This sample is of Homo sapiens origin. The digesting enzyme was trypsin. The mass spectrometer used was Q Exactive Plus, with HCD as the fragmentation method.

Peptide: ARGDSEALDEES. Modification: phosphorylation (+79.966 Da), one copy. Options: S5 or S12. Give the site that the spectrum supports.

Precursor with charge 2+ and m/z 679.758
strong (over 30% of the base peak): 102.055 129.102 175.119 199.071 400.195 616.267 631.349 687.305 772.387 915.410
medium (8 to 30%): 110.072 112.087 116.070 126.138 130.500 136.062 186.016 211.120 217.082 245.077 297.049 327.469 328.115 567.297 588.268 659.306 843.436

The modification is on S12: ARGDSEALDEES[Phospho]. The ion evidence from b6 at 616.267, b7 at 687.305 and b9 at 915.410 matches a modified S12 and not a modification on S5.

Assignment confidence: very strong
Assignments: 102.055 [Imm-E], 112.087 [Imm-R-NH3], 186.016 [y1], 211.120 [b2-NH3], 217.082 [y2-H3PO4], 297.049 [y2-H2O], 400.195 [b4], 616.267 [b6], 659.306 [a7], 687.305 [b7], 915.410 [b9]